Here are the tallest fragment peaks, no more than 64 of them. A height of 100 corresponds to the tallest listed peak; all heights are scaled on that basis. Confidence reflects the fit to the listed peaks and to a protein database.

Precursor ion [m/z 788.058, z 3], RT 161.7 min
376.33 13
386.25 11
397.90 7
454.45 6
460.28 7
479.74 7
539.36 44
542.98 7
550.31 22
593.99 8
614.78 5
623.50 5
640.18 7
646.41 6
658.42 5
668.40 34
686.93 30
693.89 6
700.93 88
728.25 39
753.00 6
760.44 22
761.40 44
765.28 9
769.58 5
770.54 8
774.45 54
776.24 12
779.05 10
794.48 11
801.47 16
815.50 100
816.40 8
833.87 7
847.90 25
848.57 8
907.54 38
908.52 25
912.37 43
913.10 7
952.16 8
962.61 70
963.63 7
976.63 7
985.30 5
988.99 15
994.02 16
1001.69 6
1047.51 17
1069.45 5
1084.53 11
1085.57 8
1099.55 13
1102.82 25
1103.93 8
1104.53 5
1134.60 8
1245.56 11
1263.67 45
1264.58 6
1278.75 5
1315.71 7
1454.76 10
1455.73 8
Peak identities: y1 at 376.33 | b2 at 460.28 | y2 at 539.36 | y6²⁺ at 550.31 | y7²⁺ at 614.78 | b9-H2O²⁺ at 623.50 | b3 at 646.41 | y8²⁺ at 658.42 | y3 at 668.40 | y9²⁺ at 693.89 | b10²⁺ at 700.93 | b4 at 761.40 | b11-H2O²⁺ at 765.28 | b11²⁺ at 774.45 | y11²⁺ at 801.47 | y4 at 815.50 | y4 iso1 at 816.40 | b12²⁺ at 847.90 | b13²⁺ at 912.37 | y13²⁺ at 952.16 | y5 at 962.61 | y5 iso1 at 963.63 | b6 at 976.63 | b14²⁺ at 994.02 | y14²⁺ at 1001.69 | b7 at 1047.51 | y6 at 1099.55 | b8 at 1134.60 | b9-H2O at 1245.56 | b9 at 1263.67 | b9 iso1 at 1264.58 | y8 at 1315.71
Suggested sequence: [+229.1629]-MVWDSQASEHFFEYK[+229.1629]
Confidence: 99%
Next best: nothing close
Formula: C104[13C]8H158N22[15N]2O30S
Monoisotopic mass: 2361.1505 Da
Explained intensity: 66%
Backbone bonds with an ion: 13 of 14
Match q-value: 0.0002
Protein match: Chitinase domain-containing protein 1 (CHID1, Q9BWS9)
Protein positions: 332-346
Species: Homo sapiens
Order not shown by the fragments: S5-Q6

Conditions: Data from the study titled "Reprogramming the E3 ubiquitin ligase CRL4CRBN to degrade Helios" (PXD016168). The sample was sourced from Homo sapiens. Experimental condition: run type: fraction series; strain: Jurkat; material: cells; health: T-cell acute lymphoblastic leukemia cell line; time: 4 hours; tmt channels: vehicle (DMSO) x3, ALV1 1 µM, ALV2 1 µM; fraction: 15. The digestion used trypsin. Spectra were acquired by CID fragmentation; the instrument was Orbitrap Fusion Lumos. The fragment scans are low resolution (about ±0.5 m/z).